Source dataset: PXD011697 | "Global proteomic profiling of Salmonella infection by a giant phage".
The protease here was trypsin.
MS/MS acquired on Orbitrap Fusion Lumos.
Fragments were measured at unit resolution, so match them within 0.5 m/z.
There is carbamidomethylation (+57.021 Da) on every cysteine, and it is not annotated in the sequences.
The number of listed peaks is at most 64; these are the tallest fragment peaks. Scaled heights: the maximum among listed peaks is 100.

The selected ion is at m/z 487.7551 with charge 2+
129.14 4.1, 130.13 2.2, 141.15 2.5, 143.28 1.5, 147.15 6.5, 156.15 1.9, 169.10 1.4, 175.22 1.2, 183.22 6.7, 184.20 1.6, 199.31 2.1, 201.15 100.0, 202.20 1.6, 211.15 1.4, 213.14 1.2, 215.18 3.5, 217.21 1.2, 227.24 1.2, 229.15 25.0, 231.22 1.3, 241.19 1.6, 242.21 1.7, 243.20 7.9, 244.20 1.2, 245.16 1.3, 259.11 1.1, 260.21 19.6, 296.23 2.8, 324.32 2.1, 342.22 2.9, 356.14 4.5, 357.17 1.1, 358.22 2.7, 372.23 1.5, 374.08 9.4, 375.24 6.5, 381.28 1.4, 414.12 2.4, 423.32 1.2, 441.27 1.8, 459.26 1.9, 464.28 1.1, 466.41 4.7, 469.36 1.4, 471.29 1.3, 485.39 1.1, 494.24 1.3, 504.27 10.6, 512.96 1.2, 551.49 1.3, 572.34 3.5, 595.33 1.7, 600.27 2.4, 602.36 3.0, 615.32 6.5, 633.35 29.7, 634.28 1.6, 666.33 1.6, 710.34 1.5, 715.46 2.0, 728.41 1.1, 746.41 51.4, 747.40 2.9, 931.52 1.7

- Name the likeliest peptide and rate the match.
  DLLEEDIK (prob. 99%)

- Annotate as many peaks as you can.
  147.15 [y(1)]; 260.21 [y(2)]; 375.24 [y(3)]; 504.27 [y(4)]; 633.35 [y(5)]; 746.41 [y(6)]; 374.08 [y(6)++]; 229.15 [b(2)]; 342.22 [b(3)]; 600.27 [b(5)]; 129.14 [y(1)-H2O]; 243.20 [y(2)-NH3]; 358.22 [y(3)-NH3]; 615.32 [y(5)-H2O]; 324.32 [b(3)-H2O]; 201.15 [a(2)]; 572.34 [a(5)]; 634.28 [y(5) isotope]; 747.40 [y(6) isotope]

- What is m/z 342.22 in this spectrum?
  m/z 342.22 = b(3); the first 3 residues (DLL), charge 1+.

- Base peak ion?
  For m/z 201.15, the assignment is a(2): the first 2 residues (DL), charge 1+, minus CO.